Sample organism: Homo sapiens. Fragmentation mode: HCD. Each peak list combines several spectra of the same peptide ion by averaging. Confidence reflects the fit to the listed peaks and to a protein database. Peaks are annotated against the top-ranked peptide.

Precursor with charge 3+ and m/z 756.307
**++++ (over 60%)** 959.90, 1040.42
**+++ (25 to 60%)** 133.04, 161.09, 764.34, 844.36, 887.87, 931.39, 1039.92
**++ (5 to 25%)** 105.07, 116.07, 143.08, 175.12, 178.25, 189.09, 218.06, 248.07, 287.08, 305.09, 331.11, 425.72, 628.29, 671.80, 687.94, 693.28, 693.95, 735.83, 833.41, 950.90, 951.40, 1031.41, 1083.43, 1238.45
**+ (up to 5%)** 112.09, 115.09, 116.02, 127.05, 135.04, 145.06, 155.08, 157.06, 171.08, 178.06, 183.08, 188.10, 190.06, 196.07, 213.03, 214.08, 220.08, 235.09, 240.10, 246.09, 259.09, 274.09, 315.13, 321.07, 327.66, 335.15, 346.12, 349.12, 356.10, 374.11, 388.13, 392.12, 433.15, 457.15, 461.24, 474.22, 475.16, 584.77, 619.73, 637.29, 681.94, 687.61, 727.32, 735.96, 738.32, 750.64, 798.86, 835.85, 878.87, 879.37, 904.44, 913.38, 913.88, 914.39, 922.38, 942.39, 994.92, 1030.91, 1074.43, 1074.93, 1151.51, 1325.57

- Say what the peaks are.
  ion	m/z
y1	175.12
y4++	327.66
y6++	425.72
y7++	461.24
y9++	584.77
y10++	628.29
y11++	671.80
y12++	735.83
y13++	764.34
y14++	844.36
y15++	887.87
y16++	931.39
y17++	959.90
y18++	1039.92
y19++	1083.43
b2	189.09
b3	349.12
y3-NH3	474.22
y4-NH3	637.29
y6-NH3	833.41
y7-NH3	904.44
y9-NH3	1151.51
y11-NH3	1325.57
y12-NH3++	727.32
y14-NH3++	835.85
y15-H2O++	878.87
y15-NH3++	879.37
y16-H2O++	922.38
y17-H2O++	950.90
y17-NH3++	951.40
y18-H2O++	1030.91
y18-NH3++	1031.41
y19-H2O++	1074.43
y19-NH3++	1074.93
b2-H2O	171.08
b3-H2O	331.11
b4-H2O	388.13
b5-H2O	475.16
a2	161.09
parent-NH3+++	750.64
int. GS-H2O	127.05
int. GS	145.06
int. C[+57.0215]G-CO	190.06
int. C[+57.0215]G	218.06
int. SC[+57.0215]-CO	220.08
int. SC[+57.0215]	248.07
int. SC[+57.0215]G-H2O	287.08
int. SC[+57.0215]G	305.09
int. C[+57.0215]GQ	346.12
int. SC[+57.0215]GS	392.12
int. SC[+57.0215]GQ	433.15
imm(R-NH3)	112.09
imm(C(cam))	133.04
y18++ iso1	1040.42

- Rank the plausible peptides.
  TSC[+57.0215]GSSC[+57.0215]GQSSSC[+57.0215]APVYC[+57.0215]RR (very high, 99%)

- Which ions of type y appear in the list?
  y1, y4, y6, y7, y9, y10, y11, y12, y13, y14, y15, y16, y17, y18 and y19.

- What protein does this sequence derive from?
  Keratin-associated protein 9-6 (KRTAP9-6, A8MVA2), residues 99 to 118; it is shared, with other genes numbering 3.

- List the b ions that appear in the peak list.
  b2 and b3.

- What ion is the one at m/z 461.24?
  At m/z 461.24: y7++, corresponding to the last 7 residues (APVYCRR), charge 2+.